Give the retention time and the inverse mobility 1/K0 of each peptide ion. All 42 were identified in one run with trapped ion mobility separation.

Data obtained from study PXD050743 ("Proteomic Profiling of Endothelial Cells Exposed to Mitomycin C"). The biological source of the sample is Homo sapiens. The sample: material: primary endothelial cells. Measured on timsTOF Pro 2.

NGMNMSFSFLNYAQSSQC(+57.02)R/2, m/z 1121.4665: 53.3 min, 1/K0 1.233
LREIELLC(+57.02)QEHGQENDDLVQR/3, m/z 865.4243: 31.2 min, 1/K0 0.991
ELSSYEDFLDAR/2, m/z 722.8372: 41.4 min, 1/K0 1.004
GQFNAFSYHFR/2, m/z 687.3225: 32.7 min, 1/K0 1.002
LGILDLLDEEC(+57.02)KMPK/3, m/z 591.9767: 57.9 min, 1/K0 0.856
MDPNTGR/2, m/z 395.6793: 5.9 min, 1/K0 0.723
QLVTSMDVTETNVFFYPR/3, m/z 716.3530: 55.5 min, 1/K0 0.962
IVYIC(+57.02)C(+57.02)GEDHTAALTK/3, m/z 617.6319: 24.0 min, 1/K0 0.882
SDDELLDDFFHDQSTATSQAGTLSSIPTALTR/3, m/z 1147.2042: 59.8 min, 1/K0 1.154
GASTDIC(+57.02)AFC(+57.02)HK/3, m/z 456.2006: 16.5 min, 1/K0 0.766
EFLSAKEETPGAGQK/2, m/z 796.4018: 15.2 min, 1/K0 1.060
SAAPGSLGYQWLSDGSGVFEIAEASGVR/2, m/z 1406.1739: 60.8 min, 1/K0 1.390
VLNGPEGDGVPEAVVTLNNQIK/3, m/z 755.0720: 46.5 min, 1/K0 1.042
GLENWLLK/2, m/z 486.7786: 46.1 min, 1/K0 0.815
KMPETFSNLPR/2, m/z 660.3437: 23.8 min, 1/K0 0.993
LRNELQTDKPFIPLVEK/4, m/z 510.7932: 38.3 min, 1/K0 0.868
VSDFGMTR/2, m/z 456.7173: 16.1 min, 1/K0 0.803
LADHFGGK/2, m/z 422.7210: 8.9 min, 1/K0 0.798
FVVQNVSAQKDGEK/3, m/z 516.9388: 13.8 min, 1/K0 0.819
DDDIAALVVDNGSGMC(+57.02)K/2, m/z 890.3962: 42.5 min, 1/K0 1.171
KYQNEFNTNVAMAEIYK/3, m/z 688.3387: 36.3 min, 1/K0 0.964
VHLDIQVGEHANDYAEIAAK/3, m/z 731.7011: 33.1 min, 1/K0 0.944
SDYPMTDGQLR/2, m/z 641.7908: 19.7 min, 1/K0 0.944
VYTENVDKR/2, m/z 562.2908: 7.3 min, 1/K0 0.915
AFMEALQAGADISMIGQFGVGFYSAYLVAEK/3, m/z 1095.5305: 64.0 min, 1/K0 1.140
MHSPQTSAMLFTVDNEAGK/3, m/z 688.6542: 33.4 min, 1/K0 0.871
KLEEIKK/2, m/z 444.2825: 6.1 min, 1/K0 0.803
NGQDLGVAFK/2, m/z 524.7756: 23.1 min, 1/K0 0.853
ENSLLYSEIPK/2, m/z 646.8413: 34.7 min, 1/K0 0.970
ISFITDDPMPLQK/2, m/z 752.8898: 46.3 min, 1/K0 1.029
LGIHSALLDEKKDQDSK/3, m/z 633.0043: 17.5 min, 1/K0 0.918
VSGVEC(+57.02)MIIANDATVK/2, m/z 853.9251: 37.6 min, 1/K0 1.078
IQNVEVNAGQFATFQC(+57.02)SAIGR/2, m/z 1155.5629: 44.2 min, 1/K0 1.256
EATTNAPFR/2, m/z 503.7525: 12.4 min, 1/K0 0.830
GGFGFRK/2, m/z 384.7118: 11.5 min, 1/K0 0.768
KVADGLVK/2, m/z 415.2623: 9.7 min, 1/K0 0.791
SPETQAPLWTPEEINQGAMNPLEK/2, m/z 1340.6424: 52.3 min, 1/K0 1.364
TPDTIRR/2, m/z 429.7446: 6.4 min, 1/K0 0.783
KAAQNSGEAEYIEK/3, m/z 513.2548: 9.3 min, 1/K0 0.806
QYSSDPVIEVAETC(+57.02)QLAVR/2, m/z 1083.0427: 46.5 min, 1/K0 1.233
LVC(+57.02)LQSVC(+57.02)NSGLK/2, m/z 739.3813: 29.8 min, 1/K0 1.024
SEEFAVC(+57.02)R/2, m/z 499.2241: 14.9 min, 1/K0 0.834